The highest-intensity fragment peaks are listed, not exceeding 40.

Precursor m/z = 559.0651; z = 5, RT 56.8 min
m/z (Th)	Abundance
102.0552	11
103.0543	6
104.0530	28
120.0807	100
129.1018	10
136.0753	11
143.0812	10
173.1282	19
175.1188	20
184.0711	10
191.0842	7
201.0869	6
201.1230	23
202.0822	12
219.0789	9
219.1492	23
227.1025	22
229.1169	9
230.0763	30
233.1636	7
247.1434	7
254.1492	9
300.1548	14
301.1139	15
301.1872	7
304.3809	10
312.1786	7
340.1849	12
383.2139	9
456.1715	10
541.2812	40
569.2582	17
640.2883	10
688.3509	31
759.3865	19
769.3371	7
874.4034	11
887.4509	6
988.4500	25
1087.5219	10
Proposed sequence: NDPELAESMASLADLFVNDAFGTAHR (99%)
Mods: none; Chemical formula: C120H183N33O42S; Calculated monoisotopic mass: 2790.2919 Da; Explained intensity: 87%; Cleavages seen: 14 of 25; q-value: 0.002; Measured neutral mass: 2790.289 Da; Order taken from the database: N1-D2, P3-E4, S8-F16, G22-T23
Peak labels: 175.1188: y1 | 312.1786: y2 | 383.2139: y3 | 541.2812: y5 | 688.3509: y6 | 759.3865: y7 | 874.4034: y8 | 988.4500: y9 | 1087.5219: y10 | 230.0763: b2 | 456.1715: b4 | 569.2582: b5 | 640.2883: b6 | 769.3371: b7 | 202.0822: a2 | 173.1282: internal-SL-CO | 191.0842: internal-SM-CO | 201.0869: internal-AE | 201.1230: internal-SL | 219.0789: internal-SM | 219.1492: internal-FV-CO | 227.1025: internal-PE | 229.1169: internal-DL | 247.1434: internal-FV | 300.1548: internal-LAD | 301.1139: internal-NDA | 340.1849: internal-PEL | 102.0552: E immonium | 104.0530: M immonium | 120.0807: F immonium

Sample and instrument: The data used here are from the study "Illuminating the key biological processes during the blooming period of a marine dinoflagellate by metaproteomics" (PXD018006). organism=Prorocentrum donghaiense. Sample details: material: cells (field phytoplankton); setting: coastal sea, dinoflagellate bloom area; extract: tryptic peptides, high-pH reversed-phase fraction. Digest: trypsin. Instrument and fragmentation method: Q Exactive HF, HCD.